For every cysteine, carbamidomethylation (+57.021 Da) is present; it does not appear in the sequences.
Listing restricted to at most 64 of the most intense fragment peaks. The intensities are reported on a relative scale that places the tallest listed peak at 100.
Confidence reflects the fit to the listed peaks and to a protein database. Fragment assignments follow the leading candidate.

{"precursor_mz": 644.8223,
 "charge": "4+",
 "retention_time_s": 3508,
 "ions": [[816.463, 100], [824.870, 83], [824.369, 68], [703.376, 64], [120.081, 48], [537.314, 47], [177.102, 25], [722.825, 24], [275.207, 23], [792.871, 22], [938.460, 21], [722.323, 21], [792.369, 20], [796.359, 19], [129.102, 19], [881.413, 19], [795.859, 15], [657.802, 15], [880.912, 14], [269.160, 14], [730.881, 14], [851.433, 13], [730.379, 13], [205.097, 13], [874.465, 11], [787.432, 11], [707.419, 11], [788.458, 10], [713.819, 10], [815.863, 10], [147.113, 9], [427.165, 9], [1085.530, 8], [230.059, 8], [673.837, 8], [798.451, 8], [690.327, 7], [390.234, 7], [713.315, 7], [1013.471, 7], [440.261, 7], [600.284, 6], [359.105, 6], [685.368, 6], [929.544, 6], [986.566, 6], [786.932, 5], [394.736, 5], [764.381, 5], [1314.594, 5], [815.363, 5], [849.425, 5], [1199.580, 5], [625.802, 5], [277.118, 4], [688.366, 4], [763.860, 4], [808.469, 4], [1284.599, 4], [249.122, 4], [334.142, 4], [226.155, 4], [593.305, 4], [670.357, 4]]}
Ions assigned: {"y1 +K": 147.113, "y2 +K": 275.207, "y3 +D": 390.234, "y7": 851.433, "y8 +S": 938.460, "y9 +F": 1085.530, "y10 +N": 1199.580, "y10^2+": 600.284, "y11 +D": 1314.594, "y11^2+": 657.802, "y12^2+ +E": 722.323, "y13^2+ +F": 795.859, "y14^2+ +G": 824.369, "y15^2+ +L": 880.912, "b2 +KP": 226.155, "b7": 703.376, "b8 +L": 816.463, "b9 +L": 929.544, "b10 +G": 986.566, "y1-18": 129.102, "y7-64": 787.432, "y8-64": 874.465, "y11-64^2+": 625.802, "y12-64^2+": 690.327, "y12-18^2+": 713.315, "y13-64^2+": 763.860, "y14-64^2+": 792.369, "y14-18^2+": 815.363, "y14-17^2+": 815.863, "b7-18": 685.368, "b8-18": 798.451, "int. GF-28": 177.102, "int. GF": 205.097, "int. FE-28": 249.122, "int. FE": 277.118, "int. GFE": 334.142, "Imm-F": 120.081, "y12-18^2+ isotope": 713.819, "y12^2+ isotope": 722.825, "y14-64^2+ isotope": 792.871, "y13^2+ isotope": 796.359, "y14^2+ isotope": 824.870, "y15^2+ isotope": 881.413}
Sequence: KPSVFSGLLGFEDNFSSM[Oxidation]NLDKK
Reliability: almost certain, 99%
Close rivals: -
Calculated monoisotopic mass: 2575.2628 Da; Error: -1.1 ppm; Matched intensity: 80%; Bonds covered: 14 of 22; From protein: Inositol polyphosphate 5-phosphatase OCRL (OCRL, Q01968); Observed mass: 2575.260 Da; Residues the ladder does not order: K1-P2, S3-G7, S17-L20

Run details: The material is from Homo sapiens. Precursor fragmentation: HCD.